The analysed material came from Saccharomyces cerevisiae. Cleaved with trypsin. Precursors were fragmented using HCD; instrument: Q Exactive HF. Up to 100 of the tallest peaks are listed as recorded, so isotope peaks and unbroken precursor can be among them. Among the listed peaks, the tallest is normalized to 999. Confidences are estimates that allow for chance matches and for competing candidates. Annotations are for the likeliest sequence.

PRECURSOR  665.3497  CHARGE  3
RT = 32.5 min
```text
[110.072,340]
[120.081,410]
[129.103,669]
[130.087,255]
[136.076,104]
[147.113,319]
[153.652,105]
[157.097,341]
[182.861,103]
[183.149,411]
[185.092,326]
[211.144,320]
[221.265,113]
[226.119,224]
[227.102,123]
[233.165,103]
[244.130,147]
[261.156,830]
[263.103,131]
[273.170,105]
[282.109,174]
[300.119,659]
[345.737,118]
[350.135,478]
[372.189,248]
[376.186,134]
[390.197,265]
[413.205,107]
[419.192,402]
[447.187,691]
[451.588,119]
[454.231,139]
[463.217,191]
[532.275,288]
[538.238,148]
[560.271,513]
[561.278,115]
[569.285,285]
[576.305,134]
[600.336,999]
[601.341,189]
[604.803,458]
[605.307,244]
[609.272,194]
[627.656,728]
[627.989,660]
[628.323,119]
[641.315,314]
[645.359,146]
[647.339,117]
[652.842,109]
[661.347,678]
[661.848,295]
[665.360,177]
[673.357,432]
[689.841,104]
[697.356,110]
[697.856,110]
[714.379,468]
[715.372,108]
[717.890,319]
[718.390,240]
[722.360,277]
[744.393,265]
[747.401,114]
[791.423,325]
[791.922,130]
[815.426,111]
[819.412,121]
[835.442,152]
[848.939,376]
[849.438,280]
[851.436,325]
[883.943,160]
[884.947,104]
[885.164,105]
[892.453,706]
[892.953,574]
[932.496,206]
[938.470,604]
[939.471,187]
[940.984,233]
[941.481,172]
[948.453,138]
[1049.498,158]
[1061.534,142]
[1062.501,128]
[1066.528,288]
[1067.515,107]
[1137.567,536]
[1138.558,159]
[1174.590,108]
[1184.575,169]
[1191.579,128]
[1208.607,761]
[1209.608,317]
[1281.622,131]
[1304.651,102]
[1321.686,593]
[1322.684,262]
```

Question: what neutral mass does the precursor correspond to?
A neutral mass of 1993.027 Da follows from (m/z − 1.00728) × 3.

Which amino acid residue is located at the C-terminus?
Lysine, written K.

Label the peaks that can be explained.
110.072  Imm-H
120.081  Imm-F
129.103  y1-H2O
130.087  y1-NH3
147.113  y1
157.097  int(PS-CO)
183.149  a2
185.092  int(PS)
211.144  b2
244.130  y2-NH3
261.156  y2
263.103  int(DF)
282.109  int(PSD-H2O)
300.119  int(PSD)
350.135  int(SDF)
372.189  y3-H2O
376.186  int(DFI)
390.197  y3
413.205  b4
447.187  int(PSDF)
454.231  int(NPIE)
463.217  int(SDFI)
532.275  a5
560.271  b5
561.278  b5 13C
569.285  y10^2
600.336  y5
601.341  y5 13C
604.803  y11^2
605.307  y11^2 13C
627.656  y17^3
627.989  y17^3 13C
628.323  y17^3 13C2
645.359  a6
661.347  y12^2
661.848  y12^2 13C
673.357  b6
697.356  y6-NH3
714.379  y6
717.890  y13^2
718.390  y13^2 13C
791.423  y14^2
791.922  y14^2 13C
848.939  y15^2
849.438  y15^2 13C
851.436  y7
883.943  y16-NH3^2
892.453  y16^2
892.953  y16^2 13C
938.470  y8
939.471  y8 13C
940.984  y17^2
941.481  y17^2 13C
1049.498  y9-NH3
1066.528  y9
1137.567  y10
1191.579  y11-NH3
1208.607  y11
1209.608  y11 13C
1304.651  y12-NH3
1321.686  y12
1322.684  y12 13C

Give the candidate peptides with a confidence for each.
IPSDFILAAQSHNPIENK
Probability correct: 99%